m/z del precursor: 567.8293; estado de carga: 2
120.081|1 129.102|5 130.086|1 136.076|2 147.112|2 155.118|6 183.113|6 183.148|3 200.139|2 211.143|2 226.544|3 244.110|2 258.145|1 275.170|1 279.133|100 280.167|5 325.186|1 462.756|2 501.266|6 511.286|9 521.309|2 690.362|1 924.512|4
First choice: IPPNLVPEQK
Confidence: secure
Mods: none | Monoisotopic mass: 1133.6445 Da | Intensity explained: 21% | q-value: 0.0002 | Protein match: Lactate dehydrogenase-like oxidoreductase (Ferpe_0663, H9UB98) | Protein's organism: Fervidobacterium pennivorans | Order taken from the database: P3-V6, P7-E8
Ions assigned: {"511.286": "y9++", "501.266": "y4+", "129.102": "y1-H2O+", "924.512": "y8+", "183.148": "a2+", "147.112": "y1+", "211.143": "b2+", "462.756": "y8++", "130.086": "y1-NH3+", "275.170": "y2+", "258.145": "y2-NH3+"}

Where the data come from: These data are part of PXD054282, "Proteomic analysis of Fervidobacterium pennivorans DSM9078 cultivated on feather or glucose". The sample originates from Fervidobacterium pennivorans DSM 9078. The peptides come from proteins digested with trypsin. Analysis was carried out on Orbitrap Exploris 480.